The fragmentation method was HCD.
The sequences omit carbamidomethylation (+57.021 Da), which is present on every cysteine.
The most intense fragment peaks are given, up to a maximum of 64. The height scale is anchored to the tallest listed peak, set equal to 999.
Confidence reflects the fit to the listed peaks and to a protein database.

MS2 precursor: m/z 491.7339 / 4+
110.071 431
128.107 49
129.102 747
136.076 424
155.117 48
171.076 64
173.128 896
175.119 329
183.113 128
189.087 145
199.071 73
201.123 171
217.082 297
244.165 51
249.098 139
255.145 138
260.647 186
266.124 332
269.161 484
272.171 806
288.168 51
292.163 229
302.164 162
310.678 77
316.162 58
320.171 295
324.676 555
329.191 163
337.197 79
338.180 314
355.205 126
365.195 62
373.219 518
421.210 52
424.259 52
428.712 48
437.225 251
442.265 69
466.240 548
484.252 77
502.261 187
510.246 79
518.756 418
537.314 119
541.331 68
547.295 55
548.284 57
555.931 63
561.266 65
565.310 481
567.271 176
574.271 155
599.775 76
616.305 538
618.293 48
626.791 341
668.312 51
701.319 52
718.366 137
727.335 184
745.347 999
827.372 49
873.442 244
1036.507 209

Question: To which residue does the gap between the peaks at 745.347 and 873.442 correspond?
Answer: Here the gap is 128.095, a match for lysine (K) with its residue mass of 128.095.

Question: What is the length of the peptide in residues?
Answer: A total of 16 residues.

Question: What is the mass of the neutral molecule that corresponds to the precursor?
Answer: It is 1962.906 Da, since (m/z − 1.00728) × 4 gives that value.

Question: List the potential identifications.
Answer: SIHQVM(ox)SEYKENETPR
Assignment confidence: 0.99
Not ruled out: none in contention

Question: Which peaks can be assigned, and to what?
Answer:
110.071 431 H immonium
128.107 49 unknown
129.102 747 unknown
136.076 424 Y immonium
155.117 48 unknown
171.076 64 unknown
173.128 896 a2+
175.119 329 y1+
183.113 128 b2-H2O+
189.087 145 int SE-CO
199.071 73 int SE-H2O
201.123 171 b2+
217.082 297 int SE
244.165 51 unknown
249.098 139 unknown
255.145 138 y2-NH3+
260.647 186 unknown
266.124 332 int HQ
269.161 484 unknown
272.171 806 y2+
288.168 51 unknown
292.163 229 int YK
302.164 162 unknown
310.678 77 unknown
316.162 58 unknown
320.171 295 b3-H2O+
324.676 555 unknown
329.191 163 unknown
337.197 79 unknown
338.180 314 b3+
355.205 126 y3-H2O+
365.195 62 int HQV
373.219 518 y3+
421.210 52 int EYK
424.259 52 unknown
428.712 48 y7-NH3++
437.225 251 y7++
442.265 69 unknown
466.240 548 b4+
484.252 77 y4-H2O+
502.261 187 y4+
510.246 79 y8-NH3++
518.756 418 y8++
537.314 119 a5+
541.331 68 unknown
547.295 55 b5-H2O+
548.284 57 b5-NH3+
555.931 63 unknown
561.266 65 unknown
565.310 481 b5+
567.271 176 unknown
574.271 155 y9-H2O++
599.775 76 unknown
616.305 538 y5+
618.293 48 unknown
626.791 341 y10++
668.312 51 unknown
701.319 52 unknown
718.366 137 unknown
727.335 184 y6-H2O+
745.347 999 y6+
827.372 49 unknown
873.442 244 y7+
1036.507 209 y8+

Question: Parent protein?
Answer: Putative ankyrin repeat domain-containing protein 26-like protein (ANKRD26P1, Q6NSI1), residues 215 to 230.

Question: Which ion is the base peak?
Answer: The peak at m/z 745.347 is assigned to y6+, which represents the last 6 residues (ENETPR), charge 1+.